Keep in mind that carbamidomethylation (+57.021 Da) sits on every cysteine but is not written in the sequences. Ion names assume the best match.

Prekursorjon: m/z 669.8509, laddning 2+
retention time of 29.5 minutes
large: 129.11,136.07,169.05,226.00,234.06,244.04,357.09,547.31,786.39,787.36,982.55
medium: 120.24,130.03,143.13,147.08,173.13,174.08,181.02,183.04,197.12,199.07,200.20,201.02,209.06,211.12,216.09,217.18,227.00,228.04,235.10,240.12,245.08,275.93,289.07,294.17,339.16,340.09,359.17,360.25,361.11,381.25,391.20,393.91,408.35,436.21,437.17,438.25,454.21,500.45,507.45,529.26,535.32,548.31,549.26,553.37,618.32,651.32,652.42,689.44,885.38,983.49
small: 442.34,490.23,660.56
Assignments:
y8 786.39
b2 244.04
y8 iso1 787.36
y5 547.31
y10 982.55
b3 357.09
y2 234.06
b2-H2O 226.00
y1-H2O 129.11
y10 iso1 983.49
y8++ 393.91
y6 618.32
a2 216.09
y1 147.08
b3-NH3 340.09
b3-H2O 339.16
b5 553.37
b5-H2O 535.32
b4-H2O 436.21
y5-H2O 529.26
b4 454.21
y9 885.38
y7 689.44
Best hit: QDLPVPAAPSESK
Assignment confidence: firm
Formula: C58H95N15O21; Observed mass: 1337.687 Da

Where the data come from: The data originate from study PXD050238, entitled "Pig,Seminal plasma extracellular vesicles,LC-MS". The origin of the sample is Sus scrofa domesticus. The sample: strain: Yorkshire; material: seminal plasma extracellular vesicles; extract: ultracentrifugation-isolated vesicles, urea lysis, FASP trypsin digest. Protease for the digest: trypsin. Tandem mass spectra were obtained on Orbitrap Fusion by means of HCD fragmentation. Low-resolution MS/MS; allow 0.5 m/z on fragment masses.